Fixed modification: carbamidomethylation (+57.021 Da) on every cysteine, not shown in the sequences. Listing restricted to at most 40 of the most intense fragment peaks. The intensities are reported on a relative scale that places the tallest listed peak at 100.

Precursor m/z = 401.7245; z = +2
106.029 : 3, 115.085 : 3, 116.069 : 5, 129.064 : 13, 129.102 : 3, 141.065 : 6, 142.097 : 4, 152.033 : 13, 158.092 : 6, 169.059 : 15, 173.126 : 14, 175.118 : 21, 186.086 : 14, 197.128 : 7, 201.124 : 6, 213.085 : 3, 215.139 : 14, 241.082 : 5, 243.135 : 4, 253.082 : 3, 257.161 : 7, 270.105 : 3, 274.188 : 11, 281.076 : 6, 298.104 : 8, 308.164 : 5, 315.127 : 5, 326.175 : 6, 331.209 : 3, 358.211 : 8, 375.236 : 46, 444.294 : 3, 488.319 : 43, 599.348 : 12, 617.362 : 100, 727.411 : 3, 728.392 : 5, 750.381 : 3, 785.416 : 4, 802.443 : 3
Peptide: GQEITVR
Confidence in the match: very strong, 99%
Could also be: none
Mods: none
Theoretical neutral mass: 801.4345 Da
Precursor error: -0.0 ppm
Intensity explained: 79%
Bond coverage: 5 of 6
Protein: Collagen alpha-1(XII) chain (Col12a1, Q60847)
Residues: 2247-2253
Order taken from the database: G1-Q2
Interpreted peaks: {"175.118": "y1", "274.188": "y2", "375.236": "y3", "488.319": "y4", "617.362": "y5", "186.086": "b2", "315.127": "b3", "257.161": "y2-NH3", "358.211": "y3-NH3", "599.348": "y5-H2O", "727.411": "y6-H2O", "728.392": "y6-NH3", "169.059": "b2-NH3", "298.104": "b3-NH3", "158.092": "a2", "802.443": "parent", "173.126": "int(TV-CO)", "197.128": "int(IT-H2O)", "201.124": "int(TV)", "215.139": "int(IT)", "243.135": "int(EI)"}

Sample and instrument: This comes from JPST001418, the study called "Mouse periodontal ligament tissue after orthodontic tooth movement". The sample was taken from Mus musculus. Sample conditions: strain: C57BL/6J; material: periodontal ligament, distal side (tension); treatment: none (contralateral control molar); time: 14 days. enzyme=trypsin. What were the spectra measured on? TripleTOF 5600.